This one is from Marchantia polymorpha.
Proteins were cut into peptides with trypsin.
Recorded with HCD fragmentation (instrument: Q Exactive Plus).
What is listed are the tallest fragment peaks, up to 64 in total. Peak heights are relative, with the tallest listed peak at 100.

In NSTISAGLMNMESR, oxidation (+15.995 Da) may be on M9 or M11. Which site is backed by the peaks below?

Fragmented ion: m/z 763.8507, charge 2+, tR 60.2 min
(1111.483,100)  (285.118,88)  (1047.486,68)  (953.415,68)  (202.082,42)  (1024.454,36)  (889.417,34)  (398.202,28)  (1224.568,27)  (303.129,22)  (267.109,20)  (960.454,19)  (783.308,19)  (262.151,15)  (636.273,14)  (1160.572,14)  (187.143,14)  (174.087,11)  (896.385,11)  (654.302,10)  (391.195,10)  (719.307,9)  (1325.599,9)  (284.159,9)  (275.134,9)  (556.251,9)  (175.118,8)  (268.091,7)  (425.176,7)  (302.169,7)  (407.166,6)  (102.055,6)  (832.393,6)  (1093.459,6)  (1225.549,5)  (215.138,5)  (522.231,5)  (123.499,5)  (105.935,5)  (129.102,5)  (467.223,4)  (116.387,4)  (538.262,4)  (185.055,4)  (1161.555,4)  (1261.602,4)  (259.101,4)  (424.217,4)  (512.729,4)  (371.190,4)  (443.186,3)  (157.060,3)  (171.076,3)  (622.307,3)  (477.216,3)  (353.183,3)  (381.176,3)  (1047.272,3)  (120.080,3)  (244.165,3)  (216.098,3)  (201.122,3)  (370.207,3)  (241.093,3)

Compatible with y4 at 522.231 and y5 at 636.273: M9. Not compatible: M11. M9 is the site: NSTISAGLM[+15.9949]NMESR.

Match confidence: 99%
Assigned peaks: 175.118 y1, 262.151 y2, 391.195 y3, 522.231 y4, 636.273 y5, 783.308 y6, 896.385 y7, 953.415 y8, 477.216 y8(2+), 1024.454 y9, 512.729 y9(2+), 1111.483 y10, 556.251 y10(2+), 1224.568 y11, 1325.599 y12, 202.082 b2, 303.129 b3, 719.307 y6-CH4SO, 832.393 y7-CH4SO, 889.417 y8-CH4SO, 960.454 y9-CH4SO, 1047.486 y10-CH4SO, 1093.459 y10-H2O, 1160.572 y11-CH4SO, 654.302 y12-H2O(2+), 185.055 b2-NH3, 285.118 b3-H2O, 398.202 b4-H2O, 174.087 a2, 275.134 a3, 187.143 internal TI-CO, 201.122 internal IS, 215.138 internal TI, 216.098 internal SAG, 284.159 internal STI-H2O, 302.169 internal STI, 102.055 E immonium